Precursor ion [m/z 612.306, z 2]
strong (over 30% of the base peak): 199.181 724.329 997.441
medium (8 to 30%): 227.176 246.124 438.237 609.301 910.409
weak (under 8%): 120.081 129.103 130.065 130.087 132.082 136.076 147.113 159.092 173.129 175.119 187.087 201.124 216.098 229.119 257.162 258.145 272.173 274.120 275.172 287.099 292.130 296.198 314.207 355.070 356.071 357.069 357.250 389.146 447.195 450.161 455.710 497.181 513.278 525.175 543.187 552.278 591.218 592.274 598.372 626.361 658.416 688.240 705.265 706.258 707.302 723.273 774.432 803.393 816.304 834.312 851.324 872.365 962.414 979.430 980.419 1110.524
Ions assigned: [(147.113, "y1"), (275.172, "y2"), (438.237, "y3"), (552.278, "y4"), (609.301, "y5"), (724.329, "y6"), (910.409, "y7"), (455.710, "y7 2+"), (997.441, "y8"), (1110.524, "y9"), (227.176, "b2"), (314.207, "b3"), (129.103, "y1-H2O"), (130.087, "y1-NH3"), (257.162, "y2-H2O"), (258.145, "y2-NH3"), (592.274, "y5-NH3"), (707.302, "y6-NH3"), (447.195, "y7-NH3 2+"), (979.430, "y8-H2O"), (980.419, "y8-NH3"), (296.198, "b3-H2O"), (199.181, "a2"), (173.129, "internal-IS-CO"), (201.124, "internal-IS"), (246.124, "internal-SW-CO"), (274.120, "internal-SW"), (287.099, "internal-N[+0.9840]GN"), (292.130, "internal-YQ"), (389.146, "internal-SWN[+0.9840]"), (450.161, "internal-N[+0.9840]GNY"), (136.076, "imm Y"), (159.092, "imm W")]
Ranked matches:
#1 LISWN[+0.9840]GNYQK (confidence 99%)
Modifications: deamidation on N5
Calculated mass: 1222.5982 Da
Intensity explained: 83%
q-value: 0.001
Organism: Mus musculus
Residues whose order the peaks leave open: none

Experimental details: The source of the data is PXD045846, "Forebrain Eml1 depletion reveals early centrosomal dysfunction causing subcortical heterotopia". Material from Mus musculus was analysed. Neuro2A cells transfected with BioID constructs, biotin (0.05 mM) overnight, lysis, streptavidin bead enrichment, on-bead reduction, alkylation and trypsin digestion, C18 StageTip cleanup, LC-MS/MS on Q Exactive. Experimental condition: strain: Neuro2A; material: cells; genotype: BioID-EML1 wild type; treatment: biotin; dose: 0.05 mM; extract: streptavidin pull-down of biotinylated proteins. Digested with trypsin. Spectra from Q Exactive, fragmentation method HCD.